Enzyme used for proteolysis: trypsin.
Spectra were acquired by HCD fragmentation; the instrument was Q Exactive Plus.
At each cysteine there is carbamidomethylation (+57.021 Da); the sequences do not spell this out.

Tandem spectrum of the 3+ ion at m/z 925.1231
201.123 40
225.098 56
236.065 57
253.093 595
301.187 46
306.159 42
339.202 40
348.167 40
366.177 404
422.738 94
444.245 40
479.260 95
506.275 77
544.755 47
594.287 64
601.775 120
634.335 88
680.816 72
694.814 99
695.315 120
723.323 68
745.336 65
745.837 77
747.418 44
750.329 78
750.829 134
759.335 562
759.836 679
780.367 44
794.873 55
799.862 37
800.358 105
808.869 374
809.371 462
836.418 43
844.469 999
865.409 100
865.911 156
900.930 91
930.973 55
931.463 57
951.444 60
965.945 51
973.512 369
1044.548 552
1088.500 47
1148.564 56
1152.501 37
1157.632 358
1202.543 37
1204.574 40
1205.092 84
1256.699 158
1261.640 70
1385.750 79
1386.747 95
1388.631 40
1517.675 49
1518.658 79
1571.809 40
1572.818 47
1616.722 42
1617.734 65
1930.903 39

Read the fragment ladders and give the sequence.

The precursor m/z of 925.1231 at charge 3+ translates to a neutral mass of 2772.347 Da.

y series, read from the C-terminus, beginning at water plus a proton (19.018):
y2 306.159: +287.141 = possibly M + R, or T + W
y4 506.275: +200.116 = possibly L/I + S, or T + V
y5 634.335: +128.060 = Q
y6 747.418: +113.083 = L/I
y7 844.469: +97.051 = P
y8 973.512: +129.043 = E
y9 1044.548: +71.036 = A
y10 1157.632: +113.084 = L/I
y11 1256.699: +99.067 = V
y12 1385.750: +129.051 = E
y13 1571.809: +186.059 = W
Subtract the last y ion from the whole peptide (MH+): 1201.55 = a gap (residues unknown)

Starting from a proton (1.007), the b series reads from the N-terminus:
b2 253.093: +252.086 = possibly D + H
b3 366.177: +113.084 = L/I
b4 479.260: +113.083 = L/I
b5 594.287: +115.027 = D
b6 723.323: +129.036 = E
b7 836.418: +113.095 = L/I
b8 951.444: +115.026 = D
b9 1088.500: +137.056 = H
b10 1202.543: +114.043 = N
b11 1388.631: +186.088 = W
b12 1517.675: +129.044 = E

These steps get as far as {252.086}LLDELDHNWEVLAEPLQ{200.116}{287.141}, leaving the gaps open. Each L may be isoleucine.

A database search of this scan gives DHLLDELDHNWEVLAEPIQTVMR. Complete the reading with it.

DH weighs 252.086, for the gap of 252.086.
TV weighs 200.116, for the gap of 200.116.
MR weighs 287.142, for the gap of 287.141.
Its calculated mass is 2772.354 Da, and the precursor gives 2772.347.

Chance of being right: 99%
Peak labels: 306.159 [y_2+], 506.275 [y_4+], 634.335 [y_5+], 747.418 [y_6+], 844.469 [y_7+], 422.738 [y_7++], 973.512 [y_8+], 1044.548 [y_9+], 1157.632 [y_10+], 1256.699 [y_11+], 1385.750 [y_12+], 1571.809 [y_13+], 253.093 [b_2+], 366.177 [b_3+], 479.260 [b_4+], 594.287 [b_5+], 723.323 [b_6+], 836.418 [b_7+], 951.444 [b_8+], 1088.500 [b_9+], 544.755 [b_9++], 1202.543 [b_10+], 601.775 [b_10++], 1388.631 [b_11+], 694.814 [b_11++], 1517.675 [b_12+], 759.335 [b_12++], 1616.722 [b_13+], 808.869 [b_13++], 865.409 [b_14++], 900.930 [b_15++], 348.167 [b_3-H2O+], 750.329 [b_12-H2O++], 750.829 [b_12-NH3++], 799.862 [b_13-H2O++], 800.358 [b_13-NH3++], 225.098 [a_2+], 201.123 [TV internal], 339.202 [PIQ internal], 695.315 [b_11++ M+1], 759.836 [b_12++ M+1], 809.371 [b_13++ M+1], 865.911 [b_14++ M+1], 1386.747 [y_12+ M+1], 1572.818 [y_13+ M+1], 1617.734 [b_13+ M+1]